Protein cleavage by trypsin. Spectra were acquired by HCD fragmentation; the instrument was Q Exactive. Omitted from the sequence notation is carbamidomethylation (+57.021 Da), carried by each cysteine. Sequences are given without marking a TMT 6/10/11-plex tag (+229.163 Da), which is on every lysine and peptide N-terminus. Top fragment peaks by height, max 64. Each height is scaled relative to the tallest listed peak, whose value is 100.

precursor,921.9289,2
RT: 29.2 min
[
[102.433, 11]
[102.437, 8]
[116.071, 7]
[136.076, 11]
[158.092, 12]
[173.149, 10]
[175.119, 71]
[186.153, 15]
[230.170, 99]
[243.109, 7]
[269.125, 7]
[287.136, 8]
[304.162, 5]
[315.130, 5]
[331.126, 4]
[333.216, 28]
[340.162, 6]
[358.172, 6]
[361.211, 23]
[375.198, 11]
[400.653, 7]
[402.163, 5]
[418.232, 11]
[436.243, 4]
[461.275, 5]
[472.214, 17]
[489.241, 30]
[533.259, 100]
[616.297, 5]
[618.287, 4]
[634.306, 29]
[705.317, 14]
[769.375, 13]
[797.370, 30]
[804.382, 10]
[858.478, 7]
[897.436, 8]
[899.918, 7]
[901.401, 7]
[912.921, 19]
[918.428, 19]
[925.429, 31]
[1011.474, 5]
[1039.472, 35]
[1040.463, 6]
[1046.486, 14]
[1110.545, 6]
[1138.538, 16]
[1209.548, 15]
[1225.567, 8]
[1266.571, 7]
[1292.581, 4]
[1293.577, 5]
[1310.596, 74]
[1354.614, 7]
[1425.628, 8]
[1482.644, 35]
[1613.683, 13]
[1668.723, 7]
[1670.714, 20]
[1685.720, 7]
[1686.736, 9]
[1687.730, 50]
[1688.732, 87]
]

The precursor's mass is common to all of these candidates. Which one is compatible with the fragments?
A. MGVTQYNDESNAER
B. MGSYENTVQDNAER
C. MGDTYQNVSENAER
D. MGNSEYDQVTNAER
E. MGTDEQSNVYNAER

Selected: C, MGDTYQNVSENAER.

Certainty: 99%
Assigned peaks: 136.076 = imm. Y; 158.092 = y(1)-NH3; 175.119 = y(1); 230.170 = tag ion; 243.109 = int(QN); 287.136 = y(2)-NH3; 304.162 = y(2); 315.130 = int(ENA); 331.126 = int(SEN); 333.216 = a(1); 358.172 = y(3)-NH3; 361.211 = b(1); 375.198 = y(3); 402.163 = int(SENA); 418.232 = b(2); 472.214 = y(4)-NH3; 489.241 = y(4); 533.259 = b(3); 616.297 = b(4)-H2O; 618.287 = y(5); 634.306 = b(4); 705.317 = y(6); 769.375 = a(5); 797.370 = b(5); 804.382 = y(7); 897.436 = a(6); 901.401 = y(8)-NH3; 912.921 = precursor-H2O^2; 918.428 = y(8); 925.429 = b(6); 1011.474 = a(7); 1039.472 = b(7); 1046.486 = y(9); 1110.545 = a(8); 1138.538 = b(8); 1209.548 = y(10); 1225.567 = b(9); 1292.581 = y(11)-H2O; 1293.577 = y(11)-NH3; 1310.596 = y(11); 1354.614 = b(10); 1425.628 = y(12); 1482.644 = y(13); 1668.723 = b(13)